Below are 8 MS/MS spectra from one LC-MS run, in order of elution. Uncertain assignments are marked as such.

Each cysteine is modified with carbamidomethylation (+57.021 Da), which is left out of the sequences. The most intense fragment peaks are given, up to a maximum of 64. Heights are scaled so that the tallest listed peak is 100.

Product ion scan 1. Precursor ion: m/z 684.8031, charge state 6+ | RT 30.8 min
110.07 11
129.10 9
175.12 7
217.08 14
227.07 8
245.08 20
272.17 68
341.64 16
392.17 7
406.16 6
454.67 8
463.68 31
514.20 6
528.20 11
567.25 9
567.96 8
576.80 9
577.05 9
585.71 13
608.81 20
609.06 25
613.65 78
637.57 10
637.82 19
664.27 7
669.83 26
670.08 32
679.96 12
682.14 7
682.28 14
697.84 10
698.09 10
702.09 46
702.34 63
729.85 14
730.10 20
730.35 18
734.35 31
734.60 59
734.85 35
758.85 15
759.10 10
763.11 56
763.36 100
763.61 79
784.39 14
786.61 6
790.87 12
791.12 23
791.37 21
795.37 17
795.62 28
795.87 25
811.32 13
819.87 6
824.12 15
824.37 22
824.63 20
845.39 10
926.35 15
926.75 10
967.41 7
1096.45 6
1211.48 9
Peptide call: GKHEDDEDEDEEEDQPRPDHPPQRPSRPEQQEPR 90%
Modified residues: none; Molecular formula: C166H251N55O68
Annotated peaks:
175.12,y(1)
272.17,y(2)
567.96,y(14)^3
613.65,y(15)^3
567.25,b(5)
682.28,b(6)
341.64,b(6)^2
811.32,b(7)
406.16,b(7)^2
926.35,b(8)
463.68,b(8)^2
528.20,b(9)^2
585.71,b(10)^2
664.27,b(6)-H2O
454.67,b(8)-H2O^2
110.07,imm. H

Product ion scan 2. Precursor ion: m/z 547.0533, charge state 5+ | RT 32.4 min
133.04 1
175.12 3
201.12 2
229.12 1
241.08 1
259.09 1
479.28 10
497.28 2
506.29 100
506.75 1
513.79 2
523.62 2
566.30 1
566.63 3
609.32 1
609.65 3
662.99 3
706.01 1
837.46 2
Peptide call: VEEEEECEEGQ[Deamidated]IPRPRPQHPER 25%; alternatively VEEEEECEEGQIPRPRPQ[Deamidated]HPER 25%; alternatively VEEEEECEEGQIPRPRPQHPER selected as M+1 5%
Annotated peaks (top candidate):
175.12,y(1)
523.62,y(13)^3
566.63,y(14)^3
609.65,y(15)^3
662.99,y(16)^3
706.01,y(17)^3
229.12,b(2)
201.12,a(2)
133.04,imm. C(cam)

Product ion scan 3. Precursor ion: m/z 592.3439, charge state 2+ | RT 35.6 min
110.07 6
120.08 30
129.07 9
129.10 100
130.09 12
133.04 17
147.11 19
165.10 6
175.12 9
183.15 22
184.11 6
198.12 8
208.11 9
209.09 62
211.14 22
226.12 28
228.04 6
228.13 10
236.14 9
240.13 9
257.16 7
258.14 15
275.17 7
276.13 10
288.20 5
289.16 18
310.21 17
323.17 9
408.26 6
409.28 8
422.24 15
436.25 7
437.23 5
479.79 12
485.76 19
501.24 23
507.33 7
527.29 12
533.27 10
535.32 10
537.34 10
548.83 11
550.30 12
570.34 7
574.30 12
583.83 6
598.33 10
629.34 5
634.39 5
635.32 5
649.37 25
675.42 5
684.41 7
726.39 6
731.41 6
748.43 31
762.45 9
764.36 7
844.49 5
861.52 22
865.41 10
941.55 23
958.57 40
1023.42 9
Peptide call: N[Ammonia-loss]KPLVVQFQK 75%
Annotated peaks:
147.11,y(1)
275.17,y(2)
422.24,y(3)
550.30,y(4)
649.37,y(5)
748.43,y(6)
861.52,y(7)
958.57,y(8)
479.79,y(8)^2
226.12,b(2)
323.17,b(3)
436.25,b(4)
535.32,b(5)
634.39,b(6)
762.45,b(7)
129.10,y(1)-H2O
130.09,y(1)-NH3
257.16,y(2)-H2O
258.14,y(2)-NH3
533.27,y(4)-NH3
731.41,y(6)-NH3
844.49,y(7)-NH3
941.55,y(8)-NH3
208.11,b(2)-H2O
209.09,b(2)-NH3
198.12,a(2)
408.26,a(4)
507.33,a(5)
583.83,parent-NH3^2
183.15,int PL-CO
211.14,int PL
228.13,int VQ
276.13,int QF
310.21,int PLV
409.28,int PLVV
537.34,int PLVVQ
684.41,int PLVVQF
120.08,imm. F

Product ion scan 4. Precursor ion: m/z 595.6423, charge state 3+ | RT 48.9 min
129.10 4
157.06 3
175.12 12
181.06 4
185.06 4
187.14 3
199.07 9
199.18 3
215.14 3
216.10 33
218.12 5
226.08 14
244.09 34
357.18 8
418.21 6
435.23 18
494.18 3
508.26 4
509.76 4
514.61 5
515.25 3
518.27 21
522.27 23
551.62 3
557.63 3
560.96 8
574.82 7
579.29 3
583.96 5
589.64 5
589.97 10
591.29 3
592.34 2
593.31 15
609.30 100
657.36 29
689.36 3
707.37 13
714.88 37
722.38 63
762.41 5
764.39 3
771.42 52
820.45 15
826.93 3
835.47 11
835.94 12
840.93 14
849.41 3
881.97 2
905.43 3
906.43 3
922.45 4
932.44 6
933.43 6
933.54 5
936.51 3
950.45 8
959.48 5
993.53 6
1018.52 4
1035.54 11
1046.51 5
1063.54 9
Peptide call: NELDKGIGTIISSPYR, carrying a sodium ion in place of a proton (+21.982 Da) at an undetermined site 90%
Annotated peaks:
175.12,y(1)
435.23,y(3)
218.12,y(3)^2
522.27,y(4)
609.30,y(5)
722.38,y(6)
835.47,y(7)
936.51,y(8)
993.53,y(9)
714.88,y(13)^2
771.42,y(14)^2
514.61,y(14)^3
835.94,y(15)^2
557.63,y(15)^3
244.09,b(2)
357.18,b(3)
494.18,b(4)
849.41,b(8)
950.45,b(9)
1063.54,b(10)
418.21,y(3)-NH3
591.29,y(5)-H2O
762.41,y(14)-H2O^2
826.93,y(15)-H2O^2
226.08,b(2)-H2O
932.44,b(9)-H2O
933.43,b(9)-NH3
1046.51,b(10)-NH3
216.10,a(2)
922.45,a(9)
1035.54,a(10)
589.64,parent-H2O^3
589.97,parent-NH3^3
187.14,int TI-CO
215.14,int TI

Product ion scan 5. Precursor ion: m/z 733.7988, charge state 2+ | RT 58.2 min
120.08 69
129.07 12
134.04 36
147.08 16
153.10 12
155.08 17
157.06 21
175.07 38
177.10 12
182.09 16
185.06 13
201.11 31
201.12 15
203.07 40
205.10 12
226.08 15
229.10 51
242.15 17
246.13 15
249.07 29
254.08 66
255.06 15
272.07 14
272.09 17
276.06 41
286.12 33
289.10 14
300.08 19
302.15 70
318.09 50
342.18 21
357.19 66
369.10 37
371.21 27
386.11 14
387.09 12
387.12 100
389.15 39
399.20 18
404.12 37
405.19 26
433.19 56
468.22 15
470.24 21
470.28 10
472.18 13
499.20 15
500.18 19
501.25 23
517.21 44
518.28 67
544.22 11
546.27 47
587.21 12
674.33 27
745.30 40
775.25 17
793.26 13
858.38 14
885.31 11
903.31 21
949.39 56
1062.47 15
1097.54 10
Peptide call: FGPMIQCDLSS[Dehydrated]DD 85%
Modified residues: dehydration on S11; Molecular formula: C61H91N15O23S2
Annotated peaks:
134.04,y(1)
249.07,y(2)
318.09,y(3)
793.26,y(7)
205.10,b(2)
302.15,b(3)
433.19,b(4)
546.27,b(5)
674.33,b(6)
949.39,b(8)
1062.47,b(9)
300.08,y(3)-H2O
387.12,y(4)-H2O
775.25,y(7)-H2O
903.31,y(8)-H2O
177.10,a(2)
405.19,a(4)
518.28,a(5)
254.08,int SS[Dehydrated]D-H2O
272.09,int SS[Dehydrated]D
286.12,int GPM
342.18,int PMI
389.15,int CDL
399.20,int GPMI
404.12,int QCD
470.24,int PMIQ
517.21,int IQCD
745.30,int PMIQCD
120.08,imm. F

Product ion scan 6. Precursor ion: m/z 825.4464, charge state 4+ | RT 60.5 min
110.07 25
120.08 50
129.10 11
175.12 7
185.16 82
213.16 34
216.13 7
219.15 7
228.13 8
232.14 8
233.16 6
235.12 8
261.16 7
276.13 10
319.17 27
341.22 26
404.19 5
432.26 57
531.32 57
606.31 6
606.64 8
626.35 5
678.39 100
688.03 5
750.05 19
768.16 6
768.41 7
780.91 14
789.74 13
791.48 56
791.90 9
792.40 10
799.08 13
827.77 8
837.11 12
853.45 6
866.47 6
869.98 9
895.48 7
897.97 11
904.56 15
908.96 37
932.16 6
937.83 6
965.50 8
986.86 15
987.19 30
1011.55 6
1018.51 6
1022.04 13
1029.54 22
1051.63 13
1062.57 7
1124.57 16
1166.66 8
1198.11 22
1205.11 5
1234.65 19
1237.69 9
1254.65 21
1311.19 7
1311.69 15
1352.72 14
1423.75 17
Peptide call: no reliable match

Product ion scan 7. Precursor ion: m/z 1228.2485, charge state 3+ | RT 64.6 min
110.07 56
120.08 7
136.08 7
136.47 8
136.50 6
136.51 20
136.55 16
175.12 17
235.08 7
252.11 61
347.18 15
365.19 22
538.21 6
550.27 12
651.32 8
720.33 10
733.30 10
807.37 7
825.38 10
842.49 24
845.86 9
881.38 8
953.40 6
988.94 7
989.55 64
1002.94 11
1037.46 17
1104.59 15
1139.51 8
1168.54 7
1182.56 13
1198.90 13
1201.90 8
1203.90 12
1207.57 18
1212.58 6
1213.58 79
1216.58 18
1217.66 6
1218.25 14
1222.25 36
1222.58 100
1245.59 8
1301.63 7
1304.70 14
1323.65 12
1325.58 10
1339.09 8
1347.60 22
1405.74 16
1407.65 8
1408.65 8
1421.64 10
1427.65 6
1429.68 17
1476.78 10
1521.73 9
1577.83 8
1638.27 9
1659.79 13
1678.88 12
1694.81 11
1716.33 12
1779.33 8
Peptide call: HNIGQTSSPDIYNPQAGSVTTATSLDFPALSWLR + a calcium ion in place of two protons (+37.947 Da) (site open) 90%
Protein: Glycinin G1 (GY1, P04776)
Annotated peaks:
175.12,y(1)
842.49,y(7)
989.55,y(8)
1104.59,y(9)
1217.66,y(10)
1304.70,y(11)
1405.74,y(12)
1476.78,y(13)
1577.83,y(14)
1678.88,y(15)
1429.68,y(26)^2
1659.79,y(31)^2
1716.33,y(32)^2
1182.56,y(33)^3
252.11,b(2)
365.19,b(3)
550.27,b(5)
651.32,b(6)
825.38,b(8)
538.21,b(10)^2
733.30,b(13)^2
845.86,b(15)^2
881.38,b(16)^2
953.40,b(18)^2
1002.94,b(19)^2
1139.51,b(22)^2
1347.60,b(26)^2
235.08,b(2)-NH3
347.18,b(3)-H2O
807.37,b(8)-H2O
1339.09,b(26)-NH3^2
1222.25,parent-H2O^3
1222.58,parent-NH3^3
110.07,imm. H
120.08,imm. F
136.08,imm. Y

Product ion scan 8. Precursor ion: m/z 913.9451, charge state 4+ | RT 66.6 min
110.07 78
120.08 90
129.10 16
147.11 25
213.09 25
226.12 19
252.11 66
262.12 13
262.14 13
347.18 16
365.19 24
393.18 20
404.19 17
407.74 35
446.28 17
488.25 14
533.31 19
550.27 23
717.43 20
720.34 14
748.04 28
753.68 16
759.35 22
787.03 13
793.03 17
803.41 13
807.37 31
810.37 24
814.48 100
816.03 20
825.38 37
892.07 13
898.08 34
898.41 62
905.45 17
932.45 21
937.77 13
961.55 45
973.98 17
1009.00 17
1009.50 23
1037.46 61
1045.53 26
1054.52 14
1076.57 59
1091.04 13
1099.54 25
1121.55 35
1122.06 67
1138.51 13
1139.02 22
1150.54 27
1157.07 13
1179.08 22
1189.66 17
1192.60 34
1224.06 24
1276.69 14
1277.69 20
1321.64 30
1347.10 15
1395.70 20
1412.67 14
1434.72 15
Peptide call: no reliable match

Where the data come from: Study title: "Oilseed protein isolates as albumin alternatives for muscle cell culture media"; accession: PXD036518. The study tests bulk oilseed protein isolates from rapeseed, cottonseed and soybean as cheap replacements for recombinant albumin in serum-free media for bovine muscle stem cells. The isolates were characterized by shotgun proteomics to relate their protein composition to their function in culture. Sample conditions: organism: Glycine max; material: soybean protein isolate; extract: alkaline extraction, acid precipitation, soluble at pH 7.2, ultrafiltration 3 kDa. The protease here was trypsin. Instrument and fragmentation method: Orbitrap Exploris 480, HCD.